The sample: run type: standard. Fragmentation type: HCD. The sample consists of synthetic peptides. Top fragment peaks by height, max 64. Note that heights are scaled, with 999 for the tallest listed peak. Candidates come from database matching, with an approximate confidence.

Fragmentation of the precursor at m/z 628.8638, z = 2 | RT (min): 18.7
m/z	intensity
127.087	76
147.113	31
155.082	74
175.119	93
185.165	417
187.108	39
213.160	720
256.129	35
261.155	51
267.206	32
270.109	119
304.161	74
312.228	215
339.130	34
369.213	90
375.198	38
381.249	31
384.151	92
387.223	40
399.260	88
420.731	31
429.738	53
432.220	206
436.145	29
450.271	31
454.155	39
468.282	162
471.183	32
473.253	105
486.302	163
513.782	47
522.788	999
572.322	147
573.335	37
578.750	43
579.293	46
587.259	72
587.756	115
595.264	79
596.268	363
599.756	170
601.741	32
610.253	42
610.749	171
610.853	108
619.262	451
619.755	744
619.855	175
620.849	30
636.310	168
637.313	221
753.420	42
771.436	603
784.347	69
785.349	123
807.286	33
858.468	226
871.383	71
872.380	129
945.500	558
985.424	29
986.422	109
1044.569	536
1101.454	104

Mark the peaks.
{"y1": 147.113, "y2": 261.155, "y5": 573.335, "y8": 858.468, "y8^2": 429.738, "y9": 945.500, "y9^2": 473.253, "y10": 1044.569, "y10^2": 522.788, "y11^2": 572.322, "b2": 213.160, "b3": 312.228, "b4": 399.260, "y8-H2O^2": 420.731, "y10-H2O^2": 513.782, "b4-H2O": 381.249, "b5-H2O": 468.282, "b8-H2O": 753.420, "a2": 185.165, "precursor-H2O^2": 619.855, "internal-VS": 187.108}

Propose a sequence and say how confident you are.
LVVSSPTSPKNK (confidence 99%)

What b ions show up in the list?
b2, b3 and b4.

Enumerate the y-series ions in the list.
y1, y2, y5, y8, y9, y10 and y11.

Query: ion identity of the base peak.
At m/z 522.788: y10^2, corresponding to the last 10 residues (VSSPTSPKNK), charge 2+.